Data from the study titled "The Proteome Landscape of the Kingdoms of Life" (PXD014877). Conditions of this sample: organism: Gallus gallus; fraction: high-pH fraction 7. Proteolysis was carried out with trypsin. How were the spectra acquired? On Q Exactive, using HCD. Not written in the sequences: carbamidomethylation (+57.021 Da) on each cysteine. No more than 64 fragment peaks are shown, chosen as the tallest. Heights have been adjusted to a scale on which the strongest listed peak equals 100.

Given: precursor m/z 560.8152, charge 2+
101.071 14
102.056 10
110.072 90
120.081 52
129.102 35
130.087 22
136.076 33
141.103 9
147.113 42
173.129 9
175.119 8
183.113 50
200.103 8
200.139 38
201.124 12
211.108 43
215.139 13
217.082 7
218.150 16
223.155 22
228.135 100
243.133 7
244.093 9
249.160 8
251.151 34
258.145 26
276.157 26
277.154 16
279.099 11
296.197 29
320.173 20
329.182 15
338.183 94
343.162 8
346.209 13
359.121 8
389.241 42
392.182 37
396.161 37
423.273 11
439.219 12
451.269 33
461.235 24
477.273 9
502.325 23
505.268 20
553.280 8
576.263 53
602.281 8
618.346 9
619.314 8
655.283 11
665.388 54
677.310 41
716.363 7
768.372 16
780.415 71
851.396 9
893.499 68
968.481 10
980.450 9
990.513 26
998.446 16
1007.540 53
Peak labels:
mz,ion
147.113,y_1
276.157,y_2
389.241,y_3
502.325,y_4
665.388,y_5
780.415,y_6
893.499,y_7
1007.540,y_8
228.135,b_2
619.314,b_5
129.102,y_1-H2O
130.087,y_1-NH3
258.145,y_2-H2O
990.513,y_8-NH3
211.108,b_2-NH3
439.219,b_4-NH3
602.281,b_5-NH3
200.139,a_2
215.139,int(LE-CO)
243.133,int(LE)
249.160,int(YL-CO)
277.154,int(YL)
279.099,int(DY)
343.162,int(NLD)
392.182,int(LDY)
505.268,int(LDYL)
102.056,immonium E
136.076,immonium Y
Peptide call: LNLDYLLEK (prob. 0.99)
Formula: C52H85N11O16
Precursor mass error: -1.5 ppm
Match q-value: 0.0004
Neutral mass: 1119.616 Da